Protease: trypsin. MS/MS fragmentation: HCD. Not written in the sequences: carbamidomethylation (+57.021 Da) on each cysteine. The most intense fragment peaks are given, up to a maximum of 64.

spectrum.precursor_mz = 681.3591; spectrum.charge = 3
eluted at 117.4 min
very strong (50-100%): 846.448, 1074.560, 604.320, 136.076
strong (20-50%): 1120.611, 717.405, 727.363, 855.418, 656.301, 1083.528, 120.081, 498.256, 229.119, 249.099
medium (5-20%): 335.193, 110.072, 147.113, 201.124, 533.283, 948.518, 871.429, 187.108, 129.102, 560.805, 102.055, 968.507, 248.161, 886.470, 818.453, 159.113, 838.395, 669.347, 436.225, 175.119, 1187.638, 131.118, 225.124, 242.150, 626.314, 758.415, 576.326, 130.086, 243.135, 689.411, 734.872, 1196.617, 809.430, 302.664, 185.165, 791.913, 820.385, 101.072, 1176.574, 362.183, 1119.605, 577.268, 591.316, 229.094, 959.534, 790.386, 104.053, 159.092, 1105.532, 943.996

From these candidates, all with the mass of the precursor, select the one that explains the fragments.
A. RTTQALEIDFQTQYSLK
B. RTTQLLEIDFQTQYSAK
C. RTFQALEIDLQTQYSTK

Result: C, RTFQALEIDLQTQYSTK. Counting the matched b and y ions gives 1 for A, 1 for B and 18 for C.

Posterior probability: 0.99
Peak identities: 101.07 (Imm-Q), 102.06 (Imm-E), 120.08 (Imm-F), 129.10 (y1-H2O+), 130.09 (y1-NH3+), 136.08 (Imm-Y), 147.11 (y1+), 201.12 (int ID-CO), 225.12 (int LE-H2O), 229.12 (int ID), 242.15 (int LQ), 243.14 (int LE), 248.16 (y2+), 302.66 (b5++), 335.19 (y3+), 498.26 (y4+), 533.28 (b4+), 576.33 (a5+), 604.32 (b5+), 626.31 (y5+), 689.41 (a6+), 717.41 (b6+), 727.36 (y6+), 818.45 (a7+), 838.40 (y7-NH3+), 846.45 (b7+), 855.42 (y7+), 959.53 (b8+), 968.51 (y8+), 1074.56 (b9+), 1083.53 (y9+), 1187.64 (b10+), 1196.62 (y10+)